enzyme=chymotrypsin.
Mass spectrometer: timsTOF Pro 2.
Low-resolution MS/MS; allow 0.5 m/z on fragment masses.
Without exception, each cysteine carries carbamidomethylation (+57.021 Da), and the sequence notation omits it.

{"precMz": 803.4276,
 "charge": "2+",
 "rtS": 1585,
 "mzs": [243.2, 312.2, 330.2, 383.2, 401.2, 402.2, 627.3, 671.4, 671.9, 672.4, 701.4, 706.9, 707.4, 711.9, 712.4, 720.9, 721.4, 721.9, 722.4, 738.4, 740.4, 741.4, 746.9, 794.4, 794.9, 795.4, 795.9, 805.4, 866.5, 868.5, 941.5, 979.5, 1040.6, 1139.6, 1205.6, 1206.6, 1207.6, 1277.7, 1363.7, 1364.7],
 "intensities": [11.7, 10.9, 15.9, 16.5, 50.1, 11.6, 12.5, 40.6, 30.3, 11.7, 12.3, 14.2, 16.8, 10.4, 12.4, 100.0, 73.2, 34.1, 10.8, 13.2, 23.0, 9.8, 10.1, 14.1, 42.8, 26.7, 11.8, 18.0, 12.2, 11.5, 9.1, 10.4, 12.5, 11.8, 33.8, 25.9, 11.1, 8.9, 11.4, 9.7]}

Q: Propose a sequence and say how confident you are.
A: NKSAPELKTGISDVF
Posterior probability: 0.99

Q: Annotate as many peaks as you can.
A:
| m/z | ion |
|---|---|
| 243.2 | b2 |
| 312.2 | b3-H2O |
| 330.2 | b3 |
| 383.2 | b4-H2O |
| 401.2 | b4 |
| 402.2 | b4 iso1 |
| 627.3 | b6 |
| 671.4 | b13++ |
| 720.9 | b14++ |
| 738.4 | y7 |
| 740.4 | b7 |
| 741.4 | b7 iso1 |
| 794.4 | precursor-H2O++ |
| 866.5 | y8 |
| 868.5 | b8 |
| 979.5 | y9 |
| 1139.6 | b11 |
| 1205.6 | y11 |
| 1206.6 | y11 iso1 |
| 1363.7 | y13 |
| 1364.7 | y13 iso1 |

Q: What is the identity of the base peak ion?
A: What appears at m/z 720.9 is b14++, namely the first 14 residues (NKSAPELKTGISDV), charge 2+.

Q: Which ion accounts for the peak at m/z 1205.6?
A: It is y11 at m/z 1205.6: the last 11 residues (PELKTGISDVF), charge 1+.